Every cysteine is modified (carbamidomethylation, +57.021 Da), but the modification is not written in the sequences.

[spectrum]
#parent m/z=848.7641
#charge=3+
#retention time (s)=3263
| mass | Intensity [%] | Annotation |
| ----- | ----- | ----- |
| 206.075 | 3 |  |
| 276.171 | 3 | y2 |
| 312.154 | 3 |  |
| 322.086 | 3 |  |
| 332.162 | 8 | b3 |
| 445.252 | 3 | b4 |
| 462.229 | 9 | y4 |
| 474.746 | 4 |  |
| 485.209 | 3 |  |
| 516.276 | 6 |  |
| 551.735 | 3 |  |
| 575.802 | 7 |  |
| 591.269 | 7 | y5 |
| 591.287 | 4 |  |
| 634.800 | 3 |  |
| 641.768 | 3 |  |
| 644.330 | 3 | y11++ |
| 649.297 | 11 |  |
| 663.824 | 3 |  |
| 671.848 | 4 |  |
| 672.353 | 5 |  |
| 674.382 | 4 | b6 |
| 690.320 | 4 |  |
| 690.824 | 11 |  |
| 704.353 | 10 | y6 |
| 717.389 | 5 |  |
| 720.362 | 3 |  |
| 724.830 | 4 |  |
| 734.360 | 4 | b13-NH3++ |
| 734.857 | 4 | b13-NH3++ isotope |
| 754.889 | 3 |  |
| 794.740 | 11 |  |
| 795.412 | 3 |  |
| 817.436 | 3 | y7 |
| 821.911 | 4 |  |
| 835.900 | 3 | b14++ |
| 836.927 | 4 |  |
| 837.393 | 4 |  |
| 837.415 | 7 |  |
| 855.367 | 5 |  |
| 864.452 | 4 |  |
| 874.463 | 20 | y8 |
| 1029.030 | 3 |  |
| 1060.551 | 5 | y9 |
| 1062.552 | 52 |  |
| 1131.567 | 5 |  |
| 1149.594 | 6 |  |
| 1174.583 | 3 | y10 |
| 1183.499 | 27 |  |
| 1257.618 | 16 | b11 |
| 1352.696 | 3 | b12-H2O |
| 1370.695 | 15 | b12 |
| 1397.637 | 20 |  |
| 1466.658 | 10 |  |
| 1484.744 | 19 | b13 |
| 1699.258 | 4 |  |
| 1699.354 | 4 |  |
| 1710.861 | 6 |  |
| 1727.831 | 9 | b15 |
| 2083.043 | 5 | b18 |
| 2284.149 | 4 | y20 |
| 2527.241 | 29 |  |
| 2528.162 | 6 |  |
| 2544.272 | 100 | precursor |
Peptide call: YPALTKPENQDINWGLLEGETR (prob. 99%)
Theoretical neutral mass: 2543.2656 Da
Error: +1.9 ppm
Explained intensity: 46%
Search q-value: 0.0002
Measured neutral mass: 2543.270 Da
Order not shown by the fragments: Y1-P2, T5-K6, P7-D11, G19-E20, T21-R22

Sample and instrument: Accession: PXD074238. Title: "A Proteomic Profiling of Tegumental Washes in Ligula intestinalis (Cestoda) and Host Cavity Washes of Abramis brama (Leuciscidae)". Recorded for this sample: extract: PBS wash with protease inhibitors. Peptides were produced with trypsin as the protease. Instrument: timsTOF Pro.